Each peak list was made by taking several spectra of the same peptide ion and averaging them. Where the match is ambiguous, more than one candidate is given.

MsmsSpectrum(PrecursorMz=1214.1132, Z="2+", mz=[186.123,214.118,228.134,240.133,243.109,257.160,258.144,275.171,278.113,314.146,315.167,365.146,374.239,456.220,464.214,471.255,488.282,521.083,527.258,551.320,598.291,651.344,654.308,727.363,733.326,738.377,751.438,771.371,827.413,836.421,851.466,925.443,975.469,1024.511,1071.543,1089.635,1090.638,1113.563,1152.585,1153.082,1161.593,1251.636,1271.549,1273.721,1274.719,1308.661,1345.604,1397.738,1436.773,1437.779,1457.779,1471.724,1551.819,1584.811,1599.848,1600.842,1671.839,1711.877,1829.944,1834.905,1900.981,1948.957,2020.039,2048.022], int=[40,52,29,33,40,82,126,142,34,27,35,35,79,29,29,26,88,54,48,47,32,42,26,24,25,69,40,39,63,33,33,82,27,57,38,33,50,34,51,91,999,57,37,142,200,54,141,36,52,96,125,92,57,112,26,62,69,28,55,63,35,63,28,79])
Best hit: NVNQAATQYYPSPQ(deam)ITVYLQK
Confidence in the match: 85%
Lower-ranked matches: NVNQAATQ(deam)YYPSPQITVYLQK 15%
The peaks do not settle the modification site.
Theoretical neutral mass: 2426.2118 Da; Intensity explained: 27%; From protein: Cell division protein FtsX (ftsX, P0AC30); Organism: Escherichia coli; Order taken from the database: N1-V2, N3-Q4, T7-Q8, P11-S12, P13-I15, T16-V17, Y18-L19, Q20-K21
Identified fragments, assuming the first: y2 275.17, y4 551.32, y6 751.44, y9 1090.64, y11 1274.72, y12 1437.78, y13 1600.84, y15 1829.94, y16 1900.98, b2 214.12, b4 456.22, b5 527.26, b6 598.29, b8 827.41, y2-18 257.16, y2-17 258.14, y14-17 1711.88, a2 186.12, int NQA 314.15, int ATQY 464.21

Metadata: The sample was prepared from Escherichia coli. The data were collected using HCD fragmentation.